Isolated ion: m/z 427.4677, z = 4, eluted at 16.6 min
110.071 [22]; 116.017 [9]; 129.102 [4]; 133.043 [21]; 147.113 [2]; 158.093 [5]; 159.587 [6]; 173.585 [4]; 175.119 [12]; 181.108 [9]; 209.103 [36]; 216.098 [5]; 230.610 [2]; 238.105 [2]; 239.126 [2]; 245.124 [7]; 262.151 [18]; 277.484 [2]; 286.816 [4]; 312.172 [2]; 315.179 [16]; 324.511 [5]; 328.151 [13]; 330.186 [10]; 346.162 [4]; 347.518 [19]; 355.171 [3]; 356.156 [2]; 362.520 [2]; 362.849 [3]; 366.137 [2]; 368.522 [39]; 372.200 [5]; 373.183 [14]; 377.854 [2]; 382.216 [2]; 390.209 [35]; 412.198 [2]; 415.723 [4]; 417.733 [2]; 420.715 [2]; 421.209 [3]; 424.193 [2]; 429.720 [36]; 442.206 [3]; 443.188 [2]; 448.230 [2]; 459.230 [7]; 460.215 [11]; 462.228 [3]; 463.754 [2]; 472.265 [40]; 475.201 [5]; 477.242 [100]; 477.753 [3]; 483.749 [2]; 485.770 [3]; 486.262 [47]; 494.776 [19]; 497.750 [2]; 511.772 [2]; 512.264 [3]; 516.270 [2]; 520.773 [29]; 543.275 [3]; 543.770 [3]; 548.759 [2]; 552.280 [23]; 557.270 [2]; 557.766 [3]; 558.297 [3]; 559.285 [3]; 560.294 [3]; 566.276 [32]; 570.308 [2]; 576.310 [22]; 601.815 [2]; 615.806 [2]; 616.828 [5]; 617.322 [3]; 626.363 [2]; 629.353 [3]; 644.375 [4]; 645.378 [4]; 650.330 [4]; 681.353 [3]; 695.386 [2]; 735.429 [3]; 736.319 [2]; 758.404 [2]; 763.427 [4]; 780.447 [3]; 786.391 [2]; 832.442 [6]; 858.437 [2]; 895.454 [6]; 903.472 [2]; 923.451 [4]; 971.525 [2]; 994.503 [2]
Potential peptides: {"HAHELRNLC(+57.02)VSQSR": "99%"}
Modified residues: carbamidomethylation on C9 | Elemental formula: C69H115N27O22S | Mass error: -0.8 ppm | Intensity explained: 60% | Bonds covered: 10 of 13 | Precursor neutral mass: 1705.842 Da
Peak assignments: 110.071 = Imm-H, 133.043 = Imm-C(cam), 158.093 = y1-NH3, 173.585 = b3++, 175.119 = y1, 181.108 = a2, 209.103 = b2, 216.098 = SQ internal, 230.610 = y4-NH3++, 238.105 = b4++, 239.126 = y4++, 245.124 = y2-NH3, 262.151 = y2, 286.816 = b7+++, 324.511 = b8+++, 328.151 = b3-H2O, 346.162 = b3, 372.200 = y3-H2O, 373.183 = y3-NH3, 377.854 = b9+++, 390.209 = y3, 420.715 = b7-H2O++, 421.209 = b7-NH3++, 429.720 = b7++, 459.230 = y4-H2O, 460.215 = y4-NH3, 475.201 = b4, 477.242 = y4, 477.753 = b8-NH3++, 486.262 = b8++, 557.270 = b9-H2O++, 557.766 = b9-NH3++, 558.297 = y5-H2O, 559.285 = y5-NH3, 566.276 = b9++, 576.310 = y5, 615.806 = b10++, 616.828 = y10++, 681.353 = y11++, 858.437 = b7, 971.525 = b8

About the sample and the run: Sample details: run type: standard. Fragmentation type: HCD. Material: synthetic peptides.